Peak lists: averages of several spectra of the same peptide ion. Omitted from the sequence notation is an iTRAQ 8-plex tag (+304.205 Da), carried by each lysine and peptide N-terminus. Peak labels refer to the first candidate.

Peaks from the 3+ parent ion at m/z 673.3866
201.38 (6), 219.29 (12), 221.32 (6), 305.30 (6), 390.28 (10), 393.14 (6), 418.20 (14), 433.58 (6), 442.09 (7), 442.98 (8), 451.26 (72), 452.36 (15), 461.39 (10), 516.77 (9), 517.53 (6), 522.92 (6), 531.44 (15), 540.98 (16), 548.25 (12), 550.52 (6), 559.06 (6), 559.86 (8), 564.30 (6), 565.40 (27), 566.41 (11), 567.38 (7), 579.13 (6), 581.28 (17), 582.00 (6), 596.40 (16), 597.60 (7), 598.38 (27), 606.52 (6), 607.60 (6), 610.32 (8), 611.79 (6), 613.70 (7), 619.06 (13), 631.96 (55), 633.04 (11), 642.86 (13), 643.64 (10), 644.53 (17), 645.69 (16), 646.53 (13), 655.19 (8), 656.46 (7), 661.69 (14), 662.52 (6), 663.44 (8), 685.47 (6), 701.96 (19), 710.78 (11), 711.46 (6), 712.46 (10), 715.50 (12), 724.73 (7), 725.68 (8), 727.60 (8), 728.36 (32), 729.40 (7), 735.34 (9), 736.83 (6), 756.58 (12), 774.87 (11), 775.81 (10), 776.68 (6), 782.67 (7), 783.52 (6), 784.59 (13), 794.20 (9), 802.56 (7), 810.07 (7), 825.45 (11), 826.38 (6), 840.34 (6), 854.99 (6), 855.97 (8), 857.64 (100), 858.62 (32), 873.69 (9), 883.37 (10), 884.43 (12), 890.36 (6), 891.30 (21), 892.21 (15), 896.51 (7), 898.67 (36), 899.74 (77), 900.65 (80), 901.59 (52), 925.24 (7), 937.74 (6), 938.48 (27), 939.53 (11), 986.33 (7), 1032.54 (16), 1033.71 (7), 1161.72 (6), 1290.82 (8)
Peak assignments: y1 +K (451.26) | y2 +N (565.40) | y3 +Y (728.36) | y4 +E (857.64) | b1 +I (418.20) | b2 +L (531.44) | b3 +I (644.53) | b4 +A (715.50) | b5 +S (802.56) | b7 +VM (1032.54) | b7²⁺ (516.77) | b8 +E (1161.72) | b8²⁺ (581.28) | b9 +E (1290.82) | b10²⁺ +Y (727.60) | y2-NH3 (548.25) | y3-NH3 (711.46) | a1 (390.28) | b11²⁺ or b5-H2O (784.59) | y1 isotope (452.36) | y2 isotope (566.41) | y3 isotope (729.40) | y4 isotope (858.62) | b7 isotope (1033.71)
Top hit: ILIASVMEEYNK
Posterior probability: 0.99
Chemical formula: C77[13C]14H152N20[15N]2O26S; Calculated monoisotopic mass: 2017.1379 Da; Matched intensity: 33%; Backbone bonds with an ion: 10 of 11; Taxon: Arabidopsis thaliana

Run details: The analysed material came from Arabidopsis thaliana. Fragmentation by CID. Low-resolution MS/MS; allow 0.5 m/z on fragment masses.